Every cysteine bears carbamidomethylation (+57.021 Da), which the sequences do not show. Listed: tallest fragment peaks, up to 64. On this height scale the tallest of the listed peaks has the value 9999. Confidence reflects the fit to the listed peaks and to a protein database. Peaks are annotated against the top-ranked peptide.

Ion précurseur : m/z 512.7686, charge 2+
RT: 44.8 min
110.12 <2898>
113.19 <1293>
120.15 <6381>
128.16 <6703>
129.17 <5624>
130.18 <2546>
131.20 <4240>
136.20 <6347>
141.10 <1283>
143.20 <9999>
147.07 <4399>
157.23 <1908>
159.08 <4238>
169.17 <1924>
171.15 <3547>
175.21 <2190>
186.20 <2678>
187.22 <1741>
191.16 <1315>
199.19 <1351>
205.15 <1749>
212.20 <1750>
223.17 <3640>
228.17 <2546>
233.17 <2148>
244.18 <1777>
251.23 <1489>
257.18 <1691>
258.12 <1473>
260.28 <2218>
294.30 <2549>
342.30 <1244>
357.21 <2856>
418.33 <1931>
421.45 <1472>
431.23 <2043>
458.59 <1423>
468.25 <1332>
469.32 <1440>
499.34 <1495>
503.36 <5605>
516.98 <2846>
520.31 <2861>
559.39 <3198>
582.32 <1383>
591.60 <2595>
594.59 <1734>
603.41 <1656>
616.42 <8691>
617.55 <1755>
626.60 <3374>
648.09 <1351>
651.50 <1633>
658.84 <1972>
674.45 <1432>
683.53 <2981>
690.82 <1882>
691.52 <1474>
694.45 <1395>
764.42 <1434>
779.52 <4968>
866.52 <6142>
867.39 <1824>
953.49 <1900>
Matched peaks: a2 131.20; Imm-Y 136.20; b2-H2O 141.10; y1 147.07; b2 159.08; b3-H2O 228.17; y2 260.28; y4 503.36; y5 616.42; y5 M+1 617.55; y6 779.52; y7 866.52; y7 M+1 867.39; y8 953.49
Candidate: ASSYLNELK
How sure: confident, 99%
Alternatives: none
Mods: none
Chemical formula: C45H73N11O16
Calculated monoisotopic mass: 1023.5237 Da
Matched intensity: 32%
Backbone bonds with an ion: 7 of 8
Order taken from the database: N6-E7

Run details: The sample: organism: Salmonella enterica serovar Typhimurium; material: cells; medium: M9CA medium with glucose. Proteolytic enzyme: trypsin. The experiment used Orbitrap Fusion Lumos as its mass spectrometer. Expect fragment mass errors of up to 0.5 m/z.